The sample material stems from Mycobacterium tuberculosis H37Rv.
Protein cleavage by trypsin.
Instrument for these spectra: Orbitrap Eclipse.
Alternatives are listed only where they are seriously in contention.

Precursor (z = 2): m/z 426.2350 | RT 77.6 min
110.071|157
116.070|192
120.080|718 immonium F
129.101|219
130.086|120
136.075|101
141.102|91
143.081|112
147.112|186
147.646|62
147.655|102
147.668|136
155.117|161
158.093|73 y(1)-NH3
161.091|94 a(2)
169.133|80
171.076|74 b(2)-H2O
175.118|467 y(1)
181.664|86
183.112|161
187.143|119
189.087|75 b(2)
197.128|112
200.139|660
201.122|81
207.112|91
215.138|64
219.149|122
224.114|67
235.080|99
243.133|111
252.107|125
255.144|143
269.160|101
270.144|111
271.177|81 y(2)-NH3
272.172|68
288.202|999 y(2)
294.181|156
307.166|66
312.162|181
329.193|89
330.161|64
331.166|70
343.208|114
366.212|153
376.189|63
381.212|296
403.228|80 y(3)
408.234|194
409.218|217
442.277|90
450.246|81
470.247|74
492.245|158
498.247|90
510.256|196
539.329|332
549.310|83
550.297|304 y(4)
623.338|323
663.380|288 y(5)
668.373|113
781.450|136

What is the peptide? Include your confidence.
STIFDIR
Estimated confidence: 99%
Could also be: n/a
Probable second peptide in the scan: FVNHIEPVAPR (3+), giving y(2) 272.172, y(3) 343.208, y(4) 442.277, b(4) 498.247, y(5) 539.329, y(6) 668.373, y(7) 781.450